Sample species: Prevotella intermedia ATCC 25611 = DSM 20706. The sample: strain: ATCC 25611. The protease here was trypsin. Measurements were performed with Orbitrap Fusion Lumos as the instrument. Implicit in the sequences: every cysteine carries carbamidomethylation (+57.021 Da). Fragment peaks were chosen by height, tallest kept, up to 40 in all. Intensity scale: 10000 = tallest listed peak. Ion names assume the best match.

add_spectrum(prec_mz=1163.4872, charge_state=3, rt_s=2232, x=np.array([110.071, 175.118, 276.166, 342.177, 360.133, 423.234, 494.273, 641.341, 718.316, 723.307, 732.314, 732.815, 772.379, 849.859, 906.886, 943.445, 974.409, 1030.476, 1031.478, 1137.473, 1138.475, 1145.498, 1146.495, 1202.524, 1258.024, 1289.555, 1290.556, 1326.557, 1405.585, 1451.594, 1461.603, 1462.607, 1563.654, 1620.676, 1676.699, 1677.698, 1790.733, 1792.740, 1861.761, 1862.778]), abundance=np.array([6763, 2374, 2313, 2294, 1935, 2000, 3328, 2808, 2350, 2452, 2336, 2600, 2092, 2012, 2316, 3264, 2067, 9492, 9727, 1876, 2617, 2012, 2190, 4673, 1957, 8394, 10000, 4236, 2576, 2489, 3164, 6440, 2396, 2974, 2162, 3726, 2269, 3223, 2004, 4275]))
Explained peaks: 175.118: y(1)+ +R, 276.166: y(2)+ +T, 423.234: y(3)+ +F, 494.273: y(4)+ +A, 641.341: y(5)+ +F, 772.379: y(6)+ +M, 943.445: y(8)+ +GN, 1030.476: y(9)+ +S, 1258.024: y(24)++, 1326.557: y(25)++ +H, 1451.594: y(27)++ +YS, 342.177: b(4)+, 974.409: b(9)+, 1137.473: b(10)+ +Y, 1462.607: b(13)+ +STH, 732.314: b(7)-H2O+, 360.133: internal NMN, 110.071: immonium H, 1031.478: y(9)+ iso1, 1138.475: b(10)+ iso1
Peptide: IGGNMNYSHYSTHAANGGNGKSSDSGNMFAFTR, carrying a potassium ion in place of a proton (+37.956 Da) at an undetermined site (40%)
Observed mass: 3487.440 Da